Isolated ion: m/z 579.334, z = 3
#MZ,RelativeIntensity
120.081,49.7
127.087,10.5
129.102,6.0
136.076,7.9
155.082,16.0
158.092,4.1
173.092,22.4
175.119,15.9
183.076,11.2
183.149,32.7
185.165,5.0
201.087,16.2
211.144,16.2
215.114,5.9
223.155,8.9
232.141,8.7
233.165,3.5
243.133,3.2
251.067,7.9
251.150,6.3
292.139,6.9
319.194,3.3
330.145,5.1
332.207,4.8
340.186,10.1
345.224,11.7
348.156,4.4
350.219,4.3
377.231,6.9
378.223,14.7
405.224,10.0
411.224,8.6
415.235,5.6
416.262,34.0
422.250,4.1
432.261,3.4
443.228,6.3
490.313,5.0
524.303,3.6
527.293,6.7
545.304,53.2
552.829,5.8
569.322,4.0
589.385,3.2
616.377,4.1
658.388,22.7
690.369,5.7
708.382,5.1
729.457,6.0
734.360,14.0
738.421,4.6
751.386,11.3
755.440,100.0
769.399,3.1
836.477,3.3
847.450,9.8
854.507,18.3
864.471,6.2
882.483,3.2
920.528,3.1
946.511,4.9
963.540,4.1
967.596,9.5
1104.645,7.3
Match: EAFLK[Carbamyl]HIVPLEALGR
Probability: 0.90
PTMs: carbamylation on K5 | Intensity explained: 78% | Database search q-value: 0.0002 | Taxon: Salpingoeca rosetta | Neutral mass: 1734.980 Da
Assignments:
120.081 immonium F
158.092 y1-NH3
173.092 a2
175.119 y1
183.076 b2-H2O
183.149 PL-CO internal
201.087 b2
211.144 PL internal
215.114 y2-NH3
223.155 HI-CO internal
232.141 y2
243.133 LE internal
251.150 HI internal
330.145 b3-H2O
340.186 PLE internal
345.224 y3
348.156 b3
350.219 HIV internal
378.223 y7++
411.224 PLEA internal
416.262 y4
422.250 LK[Carbamyl]H internal
432.261 FLK[Carbamyl] internal
443.228 b4-H2O
527.293 y5-H2O
545.304 y5
552.829 y10++
569.322 FLK[Carbamyl]H internal
658.388 y6
738.421 y7-NH3
751.386 b6-H2O
755.440 y7
769.399 b6
854.507 y8
864.471 b7-H2O
882.483 b7
963.540 b8-H2O
967.596 y9
1104.645 y10

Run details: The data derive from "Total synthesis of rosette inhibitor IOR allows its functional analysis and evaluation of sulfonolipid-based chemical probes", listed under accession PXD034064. The study examines the function and protein binding partners of the bacterial sulfonolipid IOR-1A, an inhibitor of rosette formation in the choanoflagellate Salpingoeca rosetta. Synthetic photoaffinity IOR probes were applied to live cells or lysates of S. rosetta and of the bacteria Algoriphagus machipongonensis and Echinicola pacifica. After UV crosslinking, probe-bound proteins were enriched and identified by chemical proteomics. Protease: trypsin.